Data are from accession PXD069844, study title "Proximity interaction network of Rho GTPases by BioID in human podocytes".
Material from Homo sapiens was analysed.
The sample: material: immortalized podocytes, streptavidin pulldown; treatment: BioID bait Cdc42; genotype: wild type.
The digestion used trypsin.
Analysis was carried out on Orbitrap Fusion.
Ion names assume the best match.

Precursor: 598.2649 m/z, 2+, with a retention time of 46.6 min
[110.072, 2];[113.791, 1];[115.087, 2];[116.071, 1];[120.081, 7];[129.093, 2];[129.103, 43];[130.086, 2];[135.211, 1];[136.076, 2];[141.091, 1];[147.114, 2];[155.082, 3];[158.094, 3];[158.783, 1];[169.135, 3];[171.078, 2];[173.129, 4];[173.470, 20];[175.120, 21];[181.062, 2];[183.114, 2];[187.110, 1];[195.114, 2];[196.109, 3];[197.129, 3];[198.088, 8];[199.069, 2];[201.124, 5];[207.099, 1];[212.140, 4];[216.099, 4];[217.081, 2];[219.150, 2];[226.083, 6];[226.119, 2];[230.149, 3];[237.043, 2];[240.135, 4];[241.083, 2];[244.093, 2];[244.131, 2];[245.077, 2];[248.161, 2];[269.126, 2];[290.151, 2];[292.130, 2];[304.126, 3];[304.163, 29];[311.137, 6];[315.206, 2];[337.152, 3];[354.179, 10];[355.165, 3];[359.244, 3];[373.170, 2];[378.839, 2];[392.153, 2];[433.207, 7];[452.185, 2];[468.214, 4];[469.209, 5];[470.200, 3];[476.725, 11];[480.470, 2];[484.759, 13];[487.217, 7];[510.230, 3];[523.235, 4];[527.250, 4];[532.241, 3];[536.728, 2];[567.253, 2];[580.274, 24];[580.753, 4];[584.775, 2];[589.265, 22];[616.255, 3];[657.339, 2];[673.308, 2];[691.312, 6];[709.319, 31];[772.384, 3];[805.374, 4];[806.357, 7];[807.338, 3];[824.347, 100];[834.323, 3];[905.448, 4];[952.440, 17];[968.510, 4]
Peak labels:
immonium F	120.08
y1-NH3+	158.09
y1+	175.12
internal TK-H2O	212.14
a2+	216.10
b2-H2O+	226.08
internal TK	230.15
b2+	244.09
internal KD	244.13
internal DE	245.08
y2+	304.16
b3-H2O+	354.18
y5++	355.17
y3+	433.21
y7-NH3++	468.21
b4-H2O+	469.21
y7++	476.73
b4+	487.22
y8++	527.25
y4+	580.27
prec-H2O++	589.27
b5+	616.26
y5-H2O+	691.31
y5+	709.32
y6+	824.35
y7+	952.44
Call: [+27.9949]-NTKDEFEER
Confidence in the match: probable
Alternatives: none
Modified residues: formylation on the N-terminus | Precursor error: -0.0 ppm | Explained intensity: 58% | Cleavages seen: 8 of 8 | Source protein: Eukaryotic translation initiation factor 5B (EIF5B, O60841) | Residues: 782-790 | Taxon: Homo sapiens | Precursor neutral mass: 1194.515 Da | Order not fixed by the main ion series: none